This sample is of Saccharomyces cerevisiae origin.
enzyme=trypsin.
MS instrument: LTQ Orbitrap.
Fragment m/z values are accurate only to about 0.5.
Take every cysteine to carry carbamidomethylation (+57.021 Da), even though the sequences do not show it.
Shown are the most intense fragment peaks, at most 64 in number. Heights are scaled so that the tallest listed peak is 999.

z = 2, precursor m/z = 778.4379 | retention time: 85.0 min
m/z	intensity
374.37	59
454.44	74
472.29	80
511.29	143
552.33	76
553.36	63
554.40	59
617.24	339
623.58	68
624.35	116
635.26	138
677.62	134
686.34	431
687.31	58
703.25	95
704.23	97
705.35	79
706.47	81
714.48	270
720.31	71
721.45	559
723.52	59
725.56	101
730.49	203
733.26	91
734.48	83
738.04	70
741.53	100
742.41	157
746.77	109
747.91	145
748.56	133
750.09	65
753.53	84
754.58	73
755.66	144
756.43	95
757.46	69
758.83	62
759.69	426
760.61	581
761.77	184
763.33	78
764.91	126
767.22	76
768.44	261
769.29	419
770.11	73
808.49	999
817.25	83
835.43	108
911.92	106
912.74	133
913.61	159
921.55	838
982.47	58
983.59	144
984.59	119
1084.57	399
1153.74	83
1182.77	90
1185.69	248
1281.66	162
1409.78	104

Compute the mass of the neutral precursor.
Using (m/z − 1.00728) × 2, the mass is 1554.861 Da.

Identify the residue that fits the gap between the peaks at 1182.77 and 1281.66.
The residue matching the gap of 98.89 is valine (V), residue mass 99.07.

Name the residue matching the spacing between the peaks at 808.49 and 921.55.
The difference is 113.06, which corresponds to leucine or isoleucine (L/I), residue mass 113.08.

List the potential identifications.
AIWTYISPIHVQK
Assignment confidence: near certain, 99%
Lower-ranked matches: none in contention

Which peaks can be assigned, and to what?
808.49 y7, 921.55 y8, 721.45 y6, 686.34 y11++, 769.29 parent-H2O++, 1084.57 y9, 617.24 b5-H2O, 1185.69 y10, 1281.66 b11, 511.29 y4, 635.26 b5, 624.35 y5, 835.43 b7, 1409.78 b12, 1182.77 b10, 472.29 b4, 720.31 a6, 374.37 y3

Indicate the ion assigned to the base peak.
m/z 808.49 = y7; the last 7 residues (SPIHVQK), charge 1+.

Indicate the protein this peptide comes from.
Small ribosomal subunit protein mS27 (MRP13, P12686), residues 132 to 144.

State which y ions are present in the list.
y3, y4, y5, y6, y7, y8, y9, y10 and y11.

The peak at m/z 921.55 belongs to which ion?
m/z 921.55 is identified as y8, representing the last 8 residues (ISPIHVQK), charge 1+.